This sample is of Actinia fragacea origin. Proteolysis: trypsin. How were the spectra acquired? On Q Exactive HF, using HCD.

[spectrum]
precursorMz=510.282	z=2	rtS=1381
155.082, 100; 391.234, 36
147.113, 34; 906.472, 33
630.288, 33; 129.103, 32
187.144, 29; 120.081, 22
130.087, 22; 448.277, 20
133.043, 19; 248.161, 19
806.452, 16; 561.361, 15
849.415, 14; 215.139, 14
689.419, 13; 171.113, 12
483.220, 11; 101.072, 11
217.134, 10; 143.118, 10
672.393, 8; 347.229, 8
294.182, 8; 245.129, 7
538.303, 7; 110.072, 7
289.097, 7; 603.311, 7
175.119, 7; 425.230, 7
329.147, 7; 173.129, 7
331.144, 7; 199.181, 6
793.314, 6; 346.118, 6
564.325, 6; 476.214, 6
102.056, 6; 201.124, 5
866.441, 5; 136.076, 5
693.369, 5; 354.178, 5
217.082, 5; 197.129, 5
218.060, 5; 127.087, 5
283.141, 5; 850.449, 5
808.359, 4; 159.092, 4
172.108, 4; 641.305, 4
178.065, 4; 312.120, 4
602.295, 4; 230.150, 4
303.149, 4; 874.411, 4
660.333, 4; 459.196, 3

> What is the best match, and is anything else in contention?
- LGC[+57.0215]QITVTK | 99%

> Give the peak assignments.
101.072 immonium Q
129.103 y1-H2O
130.087 y1-NH3
133.043 immonium C(cam)
143.118 a2
147.113 y1
171.113 b2
230.150 y2-H2O
248.161 y2
303.149 a3
331.144 b3
346.118 internal-GC[+57.0215]Q
347.229 y3
425.230 y7^2
448.277 y4
561.361 y5
672.393 y6-NH3
689.419 y6
906.472 y8